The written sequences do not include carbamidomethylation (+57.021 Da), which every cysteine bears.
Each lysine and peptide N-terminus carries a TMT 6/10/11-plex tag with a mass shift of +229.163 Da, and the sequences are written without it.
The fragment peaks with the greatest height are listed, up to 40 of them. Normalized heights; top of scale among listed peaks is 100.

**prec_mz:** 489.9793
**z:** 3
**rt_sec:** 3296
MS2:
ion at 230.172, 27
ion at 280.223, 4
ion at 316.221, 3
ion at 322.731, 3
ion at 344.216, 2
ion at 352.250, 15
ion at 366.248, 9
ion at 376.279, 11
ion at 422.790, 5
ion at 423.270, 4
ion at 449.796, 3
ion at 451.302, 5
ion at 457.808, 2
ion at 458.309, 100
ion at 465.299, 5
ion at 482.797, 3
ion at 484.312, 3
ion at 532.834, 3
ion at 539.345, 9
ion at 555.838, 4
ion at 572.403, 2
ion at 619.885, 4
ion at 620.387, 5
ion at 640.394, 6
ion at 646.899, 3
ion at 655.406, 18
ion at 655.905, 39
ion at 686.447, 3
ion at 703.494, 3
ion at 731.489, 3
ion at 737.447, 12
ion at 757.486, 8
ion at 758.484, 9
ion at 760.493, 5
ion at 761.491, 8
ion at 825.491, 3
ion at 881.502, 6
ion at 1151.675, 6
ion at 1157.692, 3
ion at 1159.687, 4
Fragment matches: y1 +K (376.279) | y2 +Y (539.345) | y3 +T (640.394) | y4 +P (737.447) | y6 +GS (881.502) | b2++ +KG (322.731) | b3 +S (731.489) | b3++ (366.248) | b5++ +PT (465.299) | a3 (703.494) | intact tag (230.172)
Possible identities: {"KGSPTYK": 0.99}
Modifications: only the fixed ones
Formula: C59[13C]12H117N12[15N]3O17
Calculated mass: 1466.9065 Da
Matched intensity: 25%
Bond coverage: 6 of 6
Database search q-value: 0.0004
Protein match: dTDP-4-dehydrorhamnose 3,5-epimerase (Dhaf_4471, B8FVS1)
Protein positions: 90-96
Protein's organism: Desulfitobacterium hafniense
Stretches of unproven order: none

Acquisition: Sample species: Desulfitobacterium hafniense DCB-2. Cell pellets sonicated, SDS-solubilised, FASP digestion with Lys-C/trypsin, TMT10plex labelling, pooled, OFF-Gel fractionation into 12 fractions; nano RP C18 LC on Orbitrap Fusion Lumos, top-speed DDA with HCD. The sample: strain: DCB-2; material: cells; extract: OFF-Gel peptide fraction; fraction: 12. enzyme=trypsin. Fragmentation: HCD; instrument: Orbitrap Fusion Lumos.